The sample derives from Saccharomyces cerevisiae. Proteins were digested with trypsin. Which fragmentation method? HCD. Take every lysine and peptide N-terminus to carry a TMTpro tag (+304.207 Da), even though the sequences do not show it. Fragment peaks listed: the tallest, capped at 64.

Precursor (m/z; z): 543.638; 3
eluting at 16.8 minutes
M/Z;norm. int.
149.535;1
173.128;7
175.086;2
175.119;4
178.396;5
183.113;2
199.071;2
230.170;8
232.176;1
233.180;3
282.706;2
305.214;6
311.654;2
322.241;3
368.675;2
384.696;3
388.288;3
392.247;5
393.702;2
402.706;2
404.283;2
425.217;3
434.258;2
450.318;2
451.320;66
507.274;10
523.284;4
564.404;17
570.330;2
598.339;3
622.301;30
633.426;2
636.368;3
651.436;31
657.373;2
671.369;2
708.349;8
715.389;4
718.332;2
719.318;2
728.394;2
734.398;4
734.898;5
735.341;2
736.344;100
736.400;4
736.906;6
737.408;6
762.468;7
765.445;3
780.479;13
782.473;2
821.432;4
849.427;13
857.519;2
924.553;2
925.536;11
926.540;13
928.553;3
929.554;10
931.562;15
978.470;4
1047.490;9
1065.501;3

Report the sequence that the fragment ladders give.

Precursor m/z 543.638, charge 3+, neutral mass 1627.892 Da.

y ladder, read from the C-terminal end, beginning with water plus a proton (19.018):
y1 451.320: +432.302 = K(+304.21)
y2 564.404: +113.084 = L/I
y3 651.436: +87.032 = S
y4 780.479: +129.043 = E
From the final y ion to the whole peptide (MH+): 848.42 = a stretch of undetermined residues

b series from the N-terminal end, starting value H+ (1.007):
b1 392.247: +391.240 = S with the terminal +304.21
b2 507.274: +115.027 = D
b3 622.301: +115.027 = D
b4 736.344: +114.043 = N
b5 849.427: +113.083 = L/I
b6 978.470: +129.043 = E
b7 1065.501: +87.031 = S
Taking water and the last b ion from MH+ leaves 545.39 = possibly K(+304.21) + L/I

SDDNIESIK matches; calculated mass 1627.891 Da. Note that the steps do not separate L from I.

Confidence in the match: high
Fragment annotation: {"736.34": "b4+", "451.32": "y1+", "651.44": "y3+", "622.30": "b3+", "564.40": "y2+", "780.48": "y4+", "849.43": "b5+", "507.27": "b2+", "1047.49": "b7-H2O+", "708.35": "a4+", "762.47": "y4-H2O+", "305.21": "cleaved tag", "392.25": "b1+", "821.43": "a5+", "978.47": "b6+", "1065.50": "b7+", "719.32": "b4-NH3+", "633.43": "y3-H2O+", "718.33": "b4-H2O+", "282.71": "y2++"}